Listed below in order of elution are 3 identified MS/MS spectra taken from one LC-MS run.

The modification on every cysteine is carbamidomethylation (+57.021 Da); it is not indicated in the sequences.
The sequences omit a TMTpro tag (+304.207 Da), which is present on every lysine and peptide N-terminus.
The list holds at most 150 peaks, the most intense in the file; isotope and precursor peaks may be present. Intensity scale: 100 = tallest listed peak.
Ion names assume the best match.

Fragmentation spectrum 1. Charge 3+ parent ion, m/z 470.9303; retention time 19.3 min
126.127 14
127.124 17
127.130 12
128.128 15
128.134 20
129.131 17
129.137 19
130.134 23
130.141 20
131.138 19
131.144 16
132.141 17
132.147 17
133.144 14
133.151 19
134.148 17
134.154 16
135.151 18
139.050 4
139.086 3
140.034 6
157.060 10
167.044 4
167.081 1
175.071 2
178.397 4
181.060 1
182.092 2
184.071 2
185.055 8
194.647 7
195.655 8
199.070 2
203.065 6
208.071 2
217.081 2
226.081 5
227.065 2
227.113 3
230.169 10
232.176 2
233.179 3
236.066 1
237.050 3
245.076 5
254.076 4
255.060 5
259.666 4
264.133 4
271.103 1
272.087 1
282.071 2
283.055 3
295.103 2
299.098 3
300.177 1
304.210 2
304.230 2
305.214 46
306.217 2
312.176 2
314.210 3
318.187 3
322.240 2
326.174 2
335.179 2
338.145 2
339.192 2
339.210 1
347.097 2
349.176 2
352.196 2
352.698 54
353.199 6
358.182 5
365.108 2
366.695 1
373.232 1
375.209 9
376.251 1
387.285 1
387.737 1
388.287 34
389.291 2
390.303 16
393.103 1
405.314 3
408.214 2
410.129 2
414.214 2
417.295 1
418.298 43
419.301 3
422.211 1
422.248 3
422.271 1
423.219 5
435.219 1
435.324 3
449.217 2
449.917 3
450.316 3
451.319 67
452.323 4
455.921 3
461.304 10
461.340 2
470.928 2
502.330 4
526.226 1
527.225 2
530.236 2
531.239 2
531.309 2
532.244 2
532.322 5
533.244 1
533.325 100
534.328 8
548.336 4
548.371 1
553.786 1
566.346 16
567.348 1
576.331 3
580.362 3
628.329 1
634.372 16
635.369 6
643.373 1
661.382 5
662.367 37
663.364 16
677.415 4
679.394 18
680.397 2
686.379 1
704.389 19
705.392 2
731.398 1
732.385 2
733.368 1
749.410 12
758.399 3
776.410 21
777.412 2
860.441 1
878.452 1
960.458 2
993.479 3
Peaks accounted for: 533.325 b_2, 451.319 y_1, 305.214 cleaved tag, 418.298 b_1, 662.367 b_3, 130.134 reporter, 776.410 b_4, 130.141 reporter, 128.134 reporter, 131.138 reporter, 129.137 reporter, 133.151 reporter, 135.151 reporter, 127.124 reporter, 132.141 reporter, 132.147 reporter, 129.131 reporter, 134.148 reporter, 134.154 reporter, 566.346 y_2, 390.303 a_1, 634.372 a_3, 131.144 reporter, 128.128 reporter, 126.127 reporter, 133.144 reporter, 127.130 reporter, 749.410 y_4, 157.060 internal-S[Dehydrated]D-CO, 375.209 y_4^2, 534.328 b_2 iso1, 185.055 internal-S[Dehydrated]D, 245.076 internal-DE, 167.044 internal-S[Dehydrated]D-H2O, 452.323 y_1 iso1, 548.336 y_2-H2O, 299.098 internal-NS[Dehydrated]D, 758.399 b_4-H2O, 993.479 y_6, 318.187 y_3^2, 419.301 b_1 iso1, 777.412 b_4 iso1, 732.385 y_4-NH3, 217.081 internal-DE-CO, 960.458 b_6, 227.065 internal-DE-H2O, 306.217 cleaved tag iso1, 470.928 parent^3, 184.071 internal-NS[Dehydrated], 878.452 y_5, 731.398 y_4-H2O, 366.695 y_4-NH3^2, 860.441 y_5-H2O, 567.348 y_2 iso1
Candidate: IDENS[Dehydrated]DK - very likely
Mass error: +3.1 ppm | Intensity explained: 66% | Backbone bonds with an ion: 6 of 6 | Species: Homo sapiens

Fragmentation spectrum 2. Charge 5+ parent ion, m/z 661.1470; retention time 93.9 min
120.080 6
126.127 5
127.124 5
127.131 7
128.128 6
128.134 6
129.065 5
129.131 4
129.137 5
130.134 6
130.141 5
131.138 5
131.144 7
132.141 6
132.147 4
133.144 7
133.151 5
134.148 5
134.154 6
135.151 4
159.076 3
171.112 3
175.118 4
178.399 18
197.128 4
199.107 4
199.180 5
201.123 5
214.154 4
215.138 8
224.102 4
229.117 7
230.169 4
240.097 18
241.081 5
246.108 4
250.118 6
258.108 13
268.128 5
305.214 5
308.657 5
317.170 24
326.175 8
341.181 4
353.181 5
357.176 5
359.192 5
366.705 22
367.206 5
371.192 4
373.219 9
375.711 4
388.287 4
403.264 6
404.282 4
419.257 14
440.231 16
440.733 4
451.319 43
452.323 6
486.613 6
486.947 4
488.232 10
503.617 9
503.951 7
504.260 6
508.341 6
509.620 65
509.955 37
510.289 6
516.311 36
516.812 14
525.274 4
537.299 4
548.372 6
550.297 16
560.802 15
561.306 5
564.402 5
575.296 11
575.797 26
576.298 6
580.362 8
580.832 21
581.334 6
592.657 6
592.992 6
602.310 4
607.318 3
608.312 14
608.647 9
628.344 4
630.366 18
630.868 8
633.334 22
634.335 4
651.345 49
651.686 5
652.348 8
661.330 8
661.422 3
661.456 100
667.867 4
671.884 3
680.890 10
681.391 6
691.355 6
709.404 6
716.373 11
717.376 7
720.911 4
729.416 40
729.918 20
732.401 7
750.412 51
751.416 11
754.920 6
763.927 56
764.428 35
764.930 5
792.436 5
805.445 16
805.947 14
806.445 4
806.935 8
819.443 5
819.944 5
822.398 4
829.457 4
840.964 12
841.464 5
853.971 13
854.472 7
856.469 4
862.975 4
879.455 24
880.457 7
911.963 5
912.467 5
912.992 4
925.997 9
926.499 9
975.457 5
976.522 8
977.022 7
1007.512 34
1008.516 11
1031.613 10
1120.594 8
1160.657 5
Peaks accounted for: 763.927 y_11-H3PO4^2, 750.412 b_4, 651.345 b_3, 729.416 y_10^2, 516.311 y_6^2, 764.428 y_11-H3PO4^2 iso1, 1007.512 b_6, 879.455 b_5, 633.334 b_3-H2O, 580.832 y_7^2, 729.918 y_10^2 iso1, 630.366 y_8^2, 240.097 internal-EQ-H2O, 550.297 b_2, 608.312 y_13^3, 516.812 y_6^2 iso1, 419.257 b_1, 258.108 internal-EQ, 751.416 b_4 iso1, 1008.516 b_6 iso1, 680.890 y_9^2, 1031.613 y_6, 373.219 y_3, 608.647 y_13^3 iso1, 1120.594 b_7, 652.348 b_3 iso1, 215.138 internal-LT, 630.868 y_8^2 iso1, 732.401 b_4-H2O, 880.457 b_5 iso1, 229.117 internal-VE, 131.144 reporter, 127.131 reporter, 133.144 reporter, 134.154 reporter, 486.613 y_10^3, 681.391 y_9^2 iso1, 403.264 y_4^2, 128.128 reporter, 581.334 y_7^2 iso1, 130.134 reporter, 128.134 reporter, 132.141 reporter, 1160.657 y_7, 353.181 internal-EQL-H2O, 764.930 y_11-H3PO4^2 iso2, 126.127 reporter, 129.137 reporter, 127.124 reporter, 130.141 reporter, 134.148 reporter, 911.963 y_13^2, 357.176 internal-VEQ, 201.123 internal-TV, 131.138 reporter, 133.151 reporter, 912.467 y_13^2 iso1, 305.214 cleaved tag, 359.192 internal-LTGS, 129.131 reporter, 199.107 internal-PT, 634.335 b_3-H2O iso1, 175.118 y_1, 246.108 internal-TGS, 486.947 y_10^3 iso1, 132.147 reporter, 197.128 internal-LT-H2O, 135.151 reporter, 862.975 y_13-H3PO4^2, 371.192 internal-EQL, 671.884 y_9-H2O^2, 171.112 internal-PT-CO, 159.076 internal-TG
Candidate: NMTVEQLLTGSPTS[Phospho]PTVEPEKPTR selected as M+1 - very likely / NMTVEQLLTGSPTSPT[Phospho]VEPEKPTR selected as M+1 - long shot
Intensity explained: 51% | Backbone bonds with an ion: 16 of 23 | Species: Homo sapiens

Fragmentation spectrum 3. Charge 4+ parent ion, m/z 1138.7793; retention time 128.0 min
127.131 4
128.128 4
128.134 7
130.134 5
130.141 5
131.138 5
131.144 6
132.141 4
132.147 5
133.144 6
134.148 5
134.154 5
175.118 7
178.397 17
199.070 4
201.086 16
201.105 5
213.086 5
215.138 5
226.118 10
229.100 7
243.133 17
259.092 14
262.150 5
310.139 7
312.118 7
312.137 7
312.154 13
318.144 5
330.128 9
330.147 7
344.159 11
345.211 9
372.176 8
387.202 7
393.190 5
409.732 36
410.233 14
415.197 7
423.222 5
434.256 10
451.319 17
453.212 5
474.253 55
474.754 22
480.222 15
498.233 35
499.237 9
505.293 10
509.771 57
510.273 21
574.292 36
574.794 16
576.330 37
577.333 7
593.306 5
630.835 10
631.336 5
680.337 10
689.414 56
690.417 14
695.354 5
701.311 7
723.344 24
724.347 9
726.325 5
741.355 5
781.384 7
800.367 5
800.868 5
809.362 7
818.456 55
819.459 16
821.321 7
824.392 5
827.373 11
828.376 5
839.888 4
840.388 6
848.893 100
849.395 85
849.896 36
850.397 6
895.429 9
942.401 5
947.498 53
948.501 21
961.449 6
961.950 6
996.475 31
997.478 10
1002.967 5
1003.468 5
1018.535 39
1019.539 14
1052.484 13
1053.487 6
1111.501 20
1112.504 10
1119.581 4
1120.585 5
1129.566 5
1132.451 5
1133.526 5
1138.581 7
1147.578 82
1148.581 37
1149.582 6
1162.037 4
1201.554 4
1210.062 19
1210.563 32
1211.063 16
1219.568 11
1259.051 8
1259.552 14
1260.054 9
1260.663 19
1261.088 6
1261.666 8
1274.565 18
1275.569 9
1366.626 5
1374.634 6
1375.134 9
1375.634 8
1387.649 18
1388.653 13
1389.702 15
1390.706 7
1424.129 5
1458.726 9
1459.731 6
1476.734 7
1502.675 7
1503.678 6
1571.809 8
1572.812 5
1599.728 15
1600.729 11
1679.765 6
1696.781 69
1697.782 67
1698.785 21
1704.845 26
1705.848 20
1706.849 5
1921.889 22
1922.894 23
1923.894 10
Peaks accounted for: 848.893 y_15^2, 849.395 y_15^2 iso1, 1147.578 b_8, 1696.781 y_15, 1697.782 y_15 iso1, 689.414 b_4, 818.456 b_5, 947.498 b_6, 1018.535 b_7, 1148.581 b_8 iso1, 576.330 b_3, 849.896 y_15^2 iso2, 1210.563 y_22-H3PO4^2 iso1, 996.475 y_9, 1704.845 b_13, 1922.894 y_17 iso1, 1921.889 y_17, 1698.785 y_15 iso2, 948.501 b_6 iso1, 1705.848 b_13 iso1, 1111.501 y_10, 1210.062 y_22-H3PO4^2, 1260.663 b_9, 1274.565 y_11, 1387.649 y_12, 243.133 internal-LE, 201.086 internal-EA, 819.459 b_5 iso1, 1211.063 y_22-H3PO4^2 iso2, 480.222 y_4, 1389.702 b_10, 1599.728 y_14, 1259.552 y_22^2 iso1, 1019.539 b_7 iso1, 259.092 internal-EE, 690.417 b_4 iso1, 1388.653 y_12 iso1, 1600.729 y_14 iso1, 1112.504 y_10 iso1, 1923.894 y_17 iso2, 997.478 y_9 iso1, 680.337 y_6, 434.256 b_1, 226.118 internal-PQ, 505.293 b_2, 1375.134 y_25-H3PO4^2 iso1, 895.429 y_8, 330.128 internal-EEA, 1275.569 y_11 iso1, 1260.054 y_22^2 iso2, 1458.726 b_11-H2O, 1375.634 y_25-H3PO4^2 iso2, 1261.666 b_9 iso1, 1571.809 b_12-H2O, 372.176 internal-LEE, 1259.051 y_22^2, 310.139 internal-PPD, 415.197 internal-PGPY, 577.333 b_3 iso1, 1390.706 b_10 iso1, 175.118 y_1, 312.137 internal-PMT-H2O, 781.384 y_7, 330.147 internal-PMT, 701.311 internal-PPDLYD, 1476.734 b_11, 128.134 reporter, 1502.675 y_13, 229.100 internal-PM, 312.118 internal-EEA-H2O, 1459.731 b_11-H2O iso1, 133.144 reporter, 850.397 y_15^2 iso3, 1503.678 y_13 iso1, 1679.765 y_15-NH3, 961.950 y_17^2 iso1, 131.144 reporter, 840.388 y_15-NH3^2, 1374.634 y_25-H3PO4^2, 1149.582 b_8 iso2, 961.449 y_17^2, 423.222 internal-PPDL, 213.086 internal-DP, 1120.585 a_8 iso1, 130.141 reporter, 1003.468 y_18-H3PO4^2 iso1, 800.367 y_14^2, 1706.849 b_13 iso2, 131.138 reporter, 134.154 reporter, 130.134 reporter, 1129.566 b_8-H2O, 800.868 y_14^2 iso1, 262.150 y_2, 1572.812 b_12-H2O iso1, 593.306 y_5, 201.105 internal-PM-CO, 134.148 reporter, 393.190 y_3, 318.144 internal-GPY, 1002.967 y_18-H3PO4^2, 215.138 internal-LE-CO, 132.147 reporter, 128.128 reporter, 1119.581 a_8, 127.131 reporter, 132.141 reporter, 839.888 y_15-H2O^2
Candidate: EAALEEAELESLDPMTPGPYT[Phospho]PQPPDLYDTNTSLSMSR selected as M+2 - very likely
Intensity explained: 75% | Backbone bonds with an ion: 29 of 37 | Species: Homo sapiens

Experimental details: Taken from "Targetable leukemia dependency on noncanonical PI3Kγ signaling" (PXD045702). The biological material was derived from Homo sapiens. The peptides come from proteins digested with trypsin. Spectra were recorded on Orbitrap Fusion Lumos using HCD fragmentation.